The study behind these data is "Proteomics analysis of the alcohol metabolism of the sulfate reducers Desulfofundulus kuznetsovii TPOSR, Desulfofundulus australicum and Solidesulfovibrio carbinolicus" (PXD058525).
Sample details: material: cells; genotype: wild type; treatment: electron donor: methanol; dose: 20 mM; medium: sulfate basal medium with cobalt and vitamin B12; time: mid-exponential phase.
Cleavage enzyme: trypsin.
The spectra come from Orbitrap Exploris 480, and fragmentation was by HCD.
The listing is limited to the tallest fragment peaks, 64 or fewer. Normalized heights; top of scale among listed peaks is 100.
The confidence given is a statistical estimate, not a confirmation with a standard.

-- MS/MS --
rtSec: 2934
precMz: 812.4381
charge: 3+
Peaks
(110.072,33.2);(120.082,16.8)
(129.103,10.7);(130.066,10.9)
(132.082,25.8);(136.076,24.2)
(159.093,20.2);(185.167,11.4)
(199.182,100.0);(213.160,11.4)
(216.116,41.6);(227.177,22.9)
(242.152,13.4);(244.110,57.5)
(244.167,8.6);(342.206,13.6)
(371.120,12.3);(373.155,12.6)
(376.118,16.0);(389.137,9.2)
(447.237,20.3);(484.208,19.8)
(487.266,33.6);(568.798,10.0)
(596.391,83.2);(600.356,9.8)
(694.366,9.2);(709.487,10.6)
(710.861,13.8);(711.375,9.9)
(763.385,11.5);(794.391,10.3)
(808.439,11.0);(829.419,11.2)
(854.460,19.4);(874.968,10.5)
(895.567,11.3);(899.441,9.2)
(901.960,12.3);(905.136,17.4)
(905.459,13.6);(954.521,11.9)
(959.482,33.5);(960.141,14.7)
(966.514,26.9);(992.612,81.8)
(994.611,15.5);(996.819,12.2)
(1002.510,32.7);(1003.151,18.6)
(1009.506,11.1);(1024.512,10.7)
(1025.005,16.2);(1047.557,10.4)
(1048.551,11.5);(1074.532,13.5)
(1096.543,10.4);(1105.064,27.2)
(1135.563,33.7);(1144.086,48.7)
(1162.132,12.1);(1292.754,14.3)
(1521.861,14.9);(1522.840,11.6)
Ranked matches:
1. LIDDASIWTQNWPWIPRVPK: fairly confident
Modified residues: none; Molecular formula: C116H171N29O29; Precursor mass error: +5.2 ppm; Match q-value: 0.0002; Protein match: Molybdopterin oxidoreductase (C3Y92_08225, A0A4P6HJE4); Position in protein: 28-47; Neutral mass: 2434.292 Da
Fragment ions: 129.103 -> y1-H2O, 159.093 -> imm W, 199.182 -> a2, 227.177 -> b2, 244.167 -> y2, 342.206 -> b3, 596.391 -> y5, 709.487 -> y6, 854.460 -> y13 2+, 895.567 -> y7, 954.521 -> y15 2+, 992.612 -> y8, 1047.557 -> y17 2+, 1096.543 -> y18-NH3 2+, 1105.064 -> y18 2+, 1292.754 -> y10, 1521.861 -> y12